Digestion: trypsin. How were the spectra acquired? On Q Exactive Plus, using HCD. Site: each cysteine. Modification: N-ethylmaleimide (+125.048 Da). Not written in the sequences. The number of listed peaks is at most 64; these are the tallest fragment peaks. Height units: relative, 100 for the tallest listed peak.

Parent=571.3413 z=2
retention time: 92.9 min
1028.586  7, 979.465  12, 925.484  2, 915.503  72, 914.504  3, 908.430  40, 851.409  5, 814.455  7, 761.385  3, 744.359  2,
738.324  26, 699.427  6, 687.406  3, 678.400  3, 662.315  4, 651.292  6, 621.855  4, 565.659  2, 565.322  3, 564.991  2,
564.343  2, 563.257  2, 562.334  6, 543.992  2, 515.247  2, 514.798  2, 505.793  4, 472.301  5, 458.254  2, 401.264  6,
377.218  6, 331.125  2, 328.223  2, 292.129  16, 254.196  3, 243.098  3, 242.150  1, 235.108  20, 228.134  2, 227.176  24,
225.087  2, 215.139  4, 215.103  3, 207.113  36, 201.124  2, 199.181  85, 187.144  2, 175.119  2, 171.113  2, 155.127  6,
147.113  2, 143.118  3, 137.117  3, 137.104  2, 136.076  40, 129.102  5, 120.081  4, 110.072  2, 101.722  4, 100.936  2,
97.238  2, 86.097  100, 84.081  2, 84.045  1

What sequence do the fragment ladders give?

Neutral precursor mass: 1140.668 Da, from m/z 571.3413 at charge 2+.

y ladder, starting at 19.018 for water plus a proton, read from the C-terminus:
y1 155.127: +136.109 = K(+8.01)
y2 254.196: +99.069 = V
y3 401.264: +147.068 = F
y4 472.301: +71.037 = A
y6 699.427: +227.126 = a mass that would fit A + R, or L/I + N, or Q + V
y7 814.455: +115.028 = D
y8 915.503: +101.048 = T
y9 1028.586: +113.083 = L/I
Remaining mass between the last y ion and MH+: 113.09 = L/I

Here is the b series, read from the N-terminus and starting from a proton (1.007):
b2 227.176: +226.169 = a mass that would fit L/I + L/I
b3 328.223: +101.047 = T

So far the sequence reads LLTD(227.126 Da)AFVK(+8), with masses in place of the unread parts. Any L could be I.

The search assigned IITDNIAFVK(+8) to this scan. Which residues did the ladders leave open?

227.126: NI, 227.127 by calculation
Total: 1140.663 Da calculated, 1140.668 Da from the precursor.

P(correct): 99%
Marked peaks: Imm-L/I = 86.10, Imm-F = 120.08, y1-H2O = 137.12, y1 = 155.13, internal IT-CO = 187.14, a2 = 199.18, internal IT = 215.14, b2 = 227.18, internal NI = 228.13, y2 = 254.20, b3 = 328.22, internal TDN = 331.13, y3 = 401.26, y8(2+) = 458.25, y4 = 472.30, y9-H2O(2+) = 505.79, y9(2+) = 514.80, p-H2O(2+) = 562.33, y6 = 699.43, y7 = 814.46, y8 = 915.50, y9 = 1028.59